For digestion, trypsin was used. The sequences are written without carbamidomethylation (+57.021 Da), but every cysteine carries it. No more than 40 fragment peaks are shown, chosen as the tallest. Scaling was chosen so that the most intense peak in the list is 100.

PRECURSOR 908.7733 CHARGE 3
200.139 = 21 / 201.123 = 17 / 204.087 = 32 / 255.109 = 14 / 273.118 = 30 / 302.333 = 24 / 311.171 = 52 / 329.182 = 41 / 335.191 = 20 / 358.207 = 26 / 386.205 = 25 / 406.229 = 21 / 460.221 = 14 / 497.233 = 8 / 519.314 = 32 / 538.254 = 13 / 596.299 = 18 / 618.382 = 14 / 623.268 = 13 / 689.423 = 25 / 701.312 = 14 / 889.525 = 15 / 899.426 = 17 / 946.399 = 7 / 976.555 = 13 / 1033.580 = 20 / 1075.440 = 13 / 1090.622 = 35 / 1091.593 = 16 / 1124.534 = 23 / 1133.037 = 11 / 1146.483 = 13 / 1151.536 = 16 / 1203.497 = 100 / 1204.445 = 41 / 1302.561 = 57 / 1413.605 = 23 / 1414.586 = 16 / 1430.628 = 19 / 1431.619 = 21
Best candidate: VTQMPTADGSTTNSENGGSSLAVLASTK 90%
Modifications: none
Theoretical neutral mass: 2723.2920 Da
Mass error: +2.2 ppm
Share of listed intensity explained: 37%
Cleavages seen: 12 of 27
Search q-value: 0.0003
Observed mass: 2723.298 Da
Order not fixed by the main ion series: V1-T2, P5-N16, S20-L21, S26-K28
Explained peaks: y3 +STK at 335.191, y4 +A at 406.229, y5 +L at 519.314, y6 +V at 618.382, y7 +A at 689.423, y9 +SL at 889.525, y10 +S at 976.555, y11 +G at 1033.580, y12 +G at 1090.622, y24²⁺ at 1133.037, b2 +VT at 201.123, b3 +Q at 329.182, b4 +M at 460.221, y24-NH3²⁺ at 1124.534, b3-H2O at 311.171